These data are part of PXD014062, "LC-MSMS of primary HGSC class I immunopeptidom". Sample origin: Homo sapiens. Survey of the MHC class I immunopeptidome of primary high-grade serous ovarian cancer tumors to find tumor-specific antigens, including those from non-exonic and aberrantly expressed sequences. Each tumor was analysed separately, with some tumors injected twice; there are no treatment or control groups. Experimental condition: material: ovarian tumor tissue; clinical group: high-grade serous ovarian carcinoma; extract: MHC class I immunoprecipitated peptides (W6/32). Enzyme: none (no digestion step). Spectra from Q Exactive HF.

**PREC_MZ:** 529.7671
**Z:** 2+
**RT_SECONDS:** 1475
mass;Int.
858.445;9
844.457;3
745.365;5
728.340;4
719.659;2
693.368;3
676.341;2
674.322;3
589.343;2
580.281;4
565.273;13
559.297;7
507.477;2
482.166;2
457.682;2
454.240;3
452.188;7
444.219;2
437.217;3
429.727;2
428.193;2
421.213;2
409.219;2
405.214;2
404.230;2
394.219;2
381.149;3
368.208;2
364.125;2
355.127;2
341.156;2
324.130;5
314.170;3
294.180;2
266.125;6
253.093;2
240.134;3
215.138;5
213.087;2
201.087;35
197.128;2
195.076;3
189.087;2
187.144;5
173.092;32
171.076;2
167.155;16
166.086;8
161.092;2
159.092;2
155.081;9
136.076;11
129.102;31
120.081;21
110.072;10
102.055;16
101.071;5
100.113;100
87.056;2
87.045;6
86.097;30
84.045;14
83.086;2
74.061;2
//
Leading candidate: AELADHQKF, very strong
PTMs: none | Elemental formula: C47H71N13O15 | Calculated mass: 1057.5193 Da | Precursor error: +0.4 ppm | Explained intensity: 46% | Protein match: Histone-lysine N-methyltransferase MECOM (MECOM, Q03112) | Protein's organism: Homo sapiens | Residues the ladder does not order: A1-E2, H6-Q7
Matched peaks: {"y1": 166.086, "y2": 294.180, "y4": 559.297, "y5": 674.322, "y6": 745.365, "y7": 858.445, "y7++": 429.727, "b2": 201.087, "b3": 314.170, "y3-H2O": 404.230, "y3-NH3": 405.214, "y6-NH3": 728.340, "y7-NH3++": 421.213, "a2": 173.092, "ADH internal": 324.130, "DHQ internal": 381.149, "HQK internal": 394.219, "ADHQ internal": 452.188, "imm E-H2O": 84.045, "imm L/I": 86.097, "imm Q": 101.071, "imm E": 102.055, "imm H": 110.072, "imm F": 120.081}